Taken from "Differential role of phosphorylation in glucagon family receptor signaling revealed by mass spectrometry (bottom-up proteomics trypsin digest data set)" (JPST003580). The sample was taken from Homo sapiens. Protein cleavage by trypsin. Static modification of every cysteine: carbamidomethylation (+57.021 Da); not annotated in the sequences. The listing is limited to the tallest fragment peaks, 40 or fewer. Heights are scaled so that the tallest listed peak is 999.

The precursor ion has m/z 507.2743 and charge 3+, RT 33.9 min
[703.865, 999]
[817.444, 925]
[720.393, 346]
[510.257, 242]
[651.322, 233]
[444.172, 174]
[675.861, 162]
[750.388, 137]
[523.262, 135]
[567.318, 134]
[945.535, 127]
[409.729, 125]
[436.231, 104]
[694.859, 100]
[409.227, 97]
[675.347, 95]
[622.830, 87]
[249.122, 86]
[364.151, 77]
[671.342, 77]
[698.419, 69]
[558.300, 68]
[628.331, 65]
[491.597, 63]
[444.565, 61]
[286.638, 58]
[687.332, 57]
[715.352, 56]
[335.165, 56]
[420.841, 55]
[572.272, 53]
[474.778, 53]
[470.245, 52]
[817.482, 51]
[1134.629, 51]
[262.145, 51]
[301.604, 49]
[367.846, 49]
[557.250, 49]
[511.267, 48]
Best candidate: IGSESTKPPITFDK (high)
Chemical formula: C68H110N16O23
Monoisotopic mass: 1518.7930 Da
Matched intensity: 63%
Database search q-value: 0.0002
Taxon: Homo sapiens
Observed mass: 1518.801 Da
Order not fixed by the main ion series: S3-E4, S5-T6, P9-I10, T11-K14
Fragment annotation: y13++ at 703.865, y7 at 817.444, y6 at 720.393, y4 at 510.257, y10++ at 567.318, y8 at 945.535, y13-H2O++ at 694.859, y7++ at 409.227, y12++ at 675.347, y11-H2O++ at 622.830, internal TF at 249.122, internal TFD at 364.151, internal PPITFD at 671.342, y10-H2O++ at 558.300, b6-H2O at 557.250